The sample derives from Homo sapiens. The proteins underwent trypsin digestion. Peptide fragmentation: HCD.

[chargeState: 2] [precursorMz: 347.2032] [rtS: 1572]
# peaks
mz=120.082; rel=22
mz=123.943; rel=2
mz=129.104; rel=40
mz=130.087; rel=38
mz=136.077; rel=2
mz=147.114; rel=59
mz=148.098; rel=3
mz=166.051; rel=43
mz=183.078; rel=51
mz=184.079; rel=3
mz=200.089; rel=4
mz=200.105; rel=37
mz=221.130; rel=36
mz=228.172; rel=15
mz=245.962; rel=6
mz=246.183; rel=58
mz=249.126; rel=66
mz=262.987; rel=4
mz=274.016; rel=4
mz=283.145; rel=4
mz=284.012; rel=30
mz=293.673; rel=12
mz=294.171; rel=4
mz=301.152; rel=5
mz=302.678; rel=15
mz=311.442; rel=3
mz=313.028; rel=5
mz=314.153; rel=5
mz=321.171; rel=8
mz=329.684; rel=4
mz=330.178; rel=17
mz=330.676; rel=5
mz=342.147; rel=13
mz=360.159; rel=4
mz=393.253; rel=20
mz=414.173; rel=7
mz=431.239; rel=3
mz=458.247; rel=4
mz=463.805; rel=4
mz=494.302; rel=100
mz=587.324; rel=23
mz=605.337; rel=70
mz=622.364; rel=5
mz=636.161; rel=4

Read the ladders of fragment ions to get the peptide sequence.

The precursor ion (m/z 347.2032, charge 2+) has a neutral mass of 692.392 Da.

y ladder (C-terminus first), start = water + proton (19.018):
y1 147.114: +128.096 = K
y2 246.183: +99.069 = V
y3 393.253: +147.070 = F
y4 494.302: +101.049 = T
y5 622.364: +128.062 = Q
Last y ion to whole peptide (MH+): 71.04 = A

b series, reading in from the N-terminus, initial value a proton (1.007):
b2 200.105: +199.098 = a gap that could be A + Q
b3 301.152: +101.047 = T
Remaining mass between the last b ion and MH+ - H2O: 374.24 = a stretch of undetermined residues

For the matched peptide, AQTFVK, the calculated mass is 692.386 Da.

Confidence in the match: 0.99
Matched peaks: 120.08 (immonium F) | 129.10 (y1-H2O+) | 130.09 (y1-NH3+) | 147.11 (y1+) | 183.08 (b2-NH3+) | 184.08 (b2-NH3+ isotope) | 200.11 (b2+) | 221.13 (internal-TF-CO) | 228.17 (y2-H2O+) | 246.18 (y2+) | 249.13 (internal-TF) | 283.15 (b3-H2O+) | 301.15 (b3+) | 302.68 (y5-H2O++) | 393.25 (y3+) | 494.30 (y4+) | 605.34 (y5-NH3+) | 622.36 (y5+)